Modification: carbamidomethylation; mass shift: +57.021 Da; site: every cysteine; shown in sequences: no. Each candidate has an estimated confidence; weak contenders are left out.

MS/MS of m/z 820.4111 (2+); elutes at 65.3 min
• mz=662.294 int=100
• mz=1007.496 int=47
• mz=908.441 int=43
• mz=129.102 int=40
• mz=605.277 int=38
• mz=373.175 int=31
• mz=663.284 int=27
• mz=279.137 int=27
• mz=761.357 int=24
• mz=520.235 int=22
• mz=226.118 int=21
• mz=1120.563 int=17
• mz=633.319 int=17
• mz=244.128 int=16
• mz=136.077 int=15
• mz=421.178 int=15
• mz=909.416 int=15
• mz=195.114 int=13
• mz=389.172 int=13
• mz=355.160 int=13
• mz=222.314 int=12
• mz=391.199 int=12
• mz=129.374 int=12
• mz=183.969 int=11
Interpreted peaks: 421.178 y4, 605.277 y6 +PS, 662.294 y7 +G, 761.357 y8 +V, 908.441 y9 +F, 1007.496 y10 +V, 1120.563 y11 +I, 244.128 b2 +DK, 373.175 b3 +E, 520.235 b4 +F, 633.319 b5 +I, 129.102 y1-H2O, 226.118 b2-H2O, 355.160 b3-H2O
Candidates:
1. DKEFIVFVGPSGCGK - very high
Mods: only the fixed ones; Elemental formula: C74H114N18O22S; Calculated monoisotopic mass: 1638.8076 Da; Precursor mass error: +0.0 ppm; Explained intensity: 74%; Cleavages seen: 9 of 14; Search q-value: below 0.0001; Protein: Sugar ABC transporter, ATP-binding protein (msmK, A0A0H2UQW6); Stretches of unproven order: D1-K2, P10-S11, G12-K15

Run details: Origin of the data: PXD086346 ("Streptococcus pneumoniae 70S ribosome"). Taxon: Streptococcus pneumoniae TIGR4. The sample: strain: TIGR4; material: purified 70S ribosome; genotype: wild type; extract: in-gel trypsin digest, three gel slices. Cleavage enzyme: trypsin. The mass spectrometer used for acquisition was Q Exactive HF.